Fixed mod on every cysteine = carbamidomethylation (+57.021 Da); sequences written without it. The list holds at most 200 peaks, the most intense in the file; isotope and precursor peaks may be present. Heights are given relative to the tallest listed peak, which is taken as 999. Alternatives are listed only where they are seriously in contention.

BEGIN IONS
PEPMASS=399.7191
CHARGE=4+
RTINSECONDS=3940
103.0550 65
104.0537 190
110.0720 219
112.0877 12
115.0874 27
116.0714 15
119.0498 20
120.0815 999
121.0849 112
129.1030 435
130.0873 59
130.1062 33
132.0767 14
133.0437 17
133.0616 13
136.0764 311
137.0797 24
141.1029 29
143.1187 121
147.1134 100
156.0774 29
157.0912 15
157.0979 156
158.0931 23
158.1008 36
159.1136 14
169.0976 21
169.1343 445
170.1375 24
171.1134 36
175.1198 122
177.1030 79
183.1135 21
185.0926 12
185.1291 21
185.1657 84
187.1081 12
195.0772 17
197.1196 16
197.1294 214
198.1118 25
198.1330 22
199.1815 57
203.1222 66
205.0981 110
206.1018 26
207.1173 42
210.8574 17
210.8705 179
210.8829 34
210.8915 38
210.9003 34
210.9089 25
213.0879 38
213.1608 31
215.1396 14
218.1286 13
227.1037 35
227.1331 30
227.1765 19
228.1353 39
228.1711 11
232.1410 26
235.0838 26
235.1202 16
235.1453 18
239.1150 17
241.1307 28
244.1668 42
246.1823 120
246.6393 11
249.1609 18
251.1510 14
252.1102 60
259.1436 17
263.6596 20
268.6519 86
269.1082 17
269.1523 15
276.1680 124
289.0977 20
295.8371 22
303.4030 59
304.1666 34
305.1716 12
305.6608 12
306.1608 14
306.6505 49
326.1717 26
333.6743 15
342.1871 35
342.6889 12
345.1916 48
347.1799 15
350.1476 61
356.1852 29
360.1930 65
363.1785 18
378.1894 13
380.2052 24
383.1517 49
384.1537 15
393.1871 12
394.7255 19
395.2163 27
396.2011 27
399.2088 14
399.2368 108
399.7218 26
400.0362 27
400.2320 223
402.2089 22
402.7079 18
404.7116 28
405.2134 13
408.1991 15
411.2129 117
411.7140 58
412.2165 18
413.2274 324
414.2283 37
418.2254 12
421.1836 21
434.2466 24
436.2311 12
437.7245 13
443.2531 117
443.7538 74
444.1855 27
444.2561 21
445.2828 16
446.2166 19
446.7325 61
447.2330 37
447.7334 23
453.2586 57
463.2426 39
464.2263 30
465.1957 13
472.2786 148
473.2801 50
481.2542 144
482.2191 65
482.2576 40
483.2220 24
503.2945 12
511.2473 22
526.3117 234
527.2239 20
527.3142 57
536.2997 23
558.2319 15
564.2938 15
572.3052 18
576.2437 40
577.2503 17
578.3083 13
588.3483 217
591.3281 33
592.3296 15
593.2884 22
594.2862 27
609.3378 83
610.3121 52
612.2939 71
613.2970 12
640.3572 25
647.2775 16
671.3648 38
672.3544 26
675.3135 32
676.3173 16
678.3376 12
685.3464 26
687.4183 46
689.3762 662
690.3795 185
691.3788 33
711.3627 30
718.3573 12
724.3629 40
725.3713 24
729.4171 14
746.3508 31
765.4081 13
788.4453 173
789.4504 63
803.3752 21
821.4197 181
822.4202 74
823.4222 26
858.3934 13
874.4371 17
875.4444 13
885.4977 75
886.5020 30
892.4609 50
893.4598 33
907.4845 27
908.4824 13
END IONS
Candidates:
1) TKNHMVPVYLHTR	almost certain
Theoretical neutral mass: 1594.8402 Da; Mass error: +4.4 ppm; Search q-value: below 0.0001; From protein: Large ribosomal subunit protein mL49 (mRpL49, Q9VYI3); Location: 100-112; Neutral mass: 1594.847 Da; Residues whose order the peaks leave open: T1-N3
Fragment annotation: 104.0537 = imm. M | 110.0720 = imm. H | 112.0877 = imm. R-NH3 | 136.0764 = imm. Y | 137.0797 = imm. Y isotope | 158.0931 = y1-NH3 | 175.1198 = y1 | 198.1118 = y3-H2O++ | 207.1173 = y3++ | 241.1307 = b4++ | 259.1436 = y2-NH3 | 263.6596 = y4++ | 276.1680 = y2 | 295.8371 = y7+++ | 306.6505 = b5++ | 345.1916 = y5++ | 347.1799 = b6-H2O++ | 356.1852 = b6++ | 360.1930 = internal PVY | 380.2052 = internal KNH | 383.1517 = internal NHM | 384.1537 = internal NHM isotope | 394.7255 = y6++ | 395.2163 = b10+++ | 396.2011 = y3-NH3 | 399.7218 = p++++ | 404.7116 = b7++ | 405.2134 = b7++ isotope | 413.2274 = y3 | 414.2283 = y3 isotope | 418.2254 = y10+++ | 434.2466 = y7-H2O++ | 443.2531 = y7++ | 443.7538 = y7++ isotope | 444.2561 = y7++ 2nd isotope | 453.2586 = a4 | 463.2426 = b4-H2O | 464.2263 = b4-NH3 | 473.2801 = internal PVYL | 481.2542 = b4 | 482.2191 = internal NHMV | 482.2576 = b4 isotope | 483.2220 = internal NHMV isotope | 511.2473 = internal KNHM | 526.3117 = y4 | 527.3142 = y4 isotope | 594.2862 = b5-H2O | 612.2939 = b5 | 613.2970 = b5 isotope | 671.3648 = y5-H2O | 672.3544 = y5-NH3 | 689.3762 = y5 | 690.3795 = y5 isotope | 691.3788 = y5 2nd isotope | 711.3627 = b6 | 788.4453 = y6 | 789.4504 = y6 isotope | 885.4977 = y7 | 886.5020 = y7 isotope | 907.4845 = b8 | 908.4824 = b8 isotope

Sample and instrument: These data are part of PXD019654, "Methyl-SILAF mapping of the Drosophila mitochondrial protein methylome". The sample material stems from Drosophila melanogaster. Peptides were generated by digestion with trypsin. Which fragmentation method? HCD.